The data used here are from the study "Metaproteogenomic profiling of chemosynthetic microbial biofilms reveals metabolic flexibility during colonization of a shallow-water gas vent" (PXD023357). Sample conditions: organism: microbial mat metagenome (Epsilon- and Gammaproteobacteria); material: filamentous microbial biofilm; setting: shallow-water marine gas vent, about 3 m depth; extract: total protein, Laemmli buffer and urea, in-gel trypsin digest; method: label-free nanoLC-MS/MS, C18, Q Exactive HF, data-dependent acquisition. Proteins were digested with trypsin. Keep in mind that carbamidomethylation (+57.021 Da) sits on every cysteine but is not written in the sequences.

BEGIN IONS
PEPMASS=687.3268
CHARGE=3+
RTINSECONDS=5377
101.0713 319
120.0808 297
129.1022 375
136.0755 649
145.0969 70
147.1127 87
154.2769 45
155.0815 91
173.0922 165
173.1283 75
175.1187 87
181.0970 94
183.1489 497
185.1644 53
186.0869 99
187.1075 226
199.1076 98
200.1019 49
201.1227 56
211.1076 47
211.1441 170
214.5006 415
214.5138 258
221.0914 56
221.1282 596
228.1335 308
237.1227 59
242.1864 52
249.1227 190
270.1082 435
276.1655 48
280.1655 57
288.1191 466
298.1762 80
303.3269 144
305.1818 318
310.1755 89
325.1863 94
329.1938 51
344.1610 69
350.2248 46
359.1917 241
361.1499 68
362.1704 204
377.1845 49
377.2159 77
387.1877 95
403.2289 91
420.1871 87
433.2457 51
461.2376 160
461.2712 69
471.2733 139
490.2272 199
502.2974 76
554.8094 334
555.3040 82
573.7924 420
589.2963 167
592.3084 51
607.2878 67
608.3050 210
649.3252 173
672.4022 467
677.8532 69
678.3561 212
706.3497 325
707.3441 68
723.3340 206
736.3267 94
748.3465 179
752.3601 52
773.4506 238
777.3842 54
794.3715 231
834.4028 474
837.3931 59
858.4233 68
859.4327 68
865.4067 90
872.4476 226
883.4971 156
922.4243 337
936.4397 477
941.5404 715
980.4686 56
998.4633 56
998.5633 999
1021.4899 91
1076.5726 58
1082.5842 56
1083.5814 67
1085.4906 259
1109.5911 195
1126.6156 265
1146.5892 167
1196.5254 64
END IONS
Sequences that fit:
1. ATDVPTYVQYGAADM[Oxidation]GVTGK [99%]
Monoisotopic mass: 2058.9568 Da; Precursor mass error: +0.8 ppm; Matched intensity: 35%; Cleavages seen: 13 of 19; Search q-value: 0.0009; Observed mass: 2058.959 Da; Stretches of unproven order: A1-T2, P5-Y7, V8-Q9, G16-V17, T18-G19
Annotation: [(147.11, "y1"), (305.18, "y3"), (461.27, "y5"), (608.31, "y6"), (723.33, "y7"), (362.17, "y7 2+"), (794.37, "y8"), (865.41, "y9"), (922.42, "y10"), (1085.49, "y11"), (837.39, "y16 2+"), (173.09, "b2"), (288.12, "b3"), (387.19, "b4"), (748.35, "b7"), (129.10, "y1-H2O"), (187.11, "y2-NH3"), (1021.49, "y11-CH4SO"), (1196.53, "y12-NH3"), (155.08, "b2-H2O"), (270.11, "b3-H2O"), (145.10, "a2"), (359.19, "a4"), (200.10, "int. GAA"), (280.17, "int. VPT-H2O"), (298.18, "int. VPT"), (420.19, "int. QYGA"), (461.24, "int. VPTY"), (589.30, "int. PTYVQ"), (752.36, "int. PTYVQY"), (101.07, "imm Q"), (136.08, "imm Y")]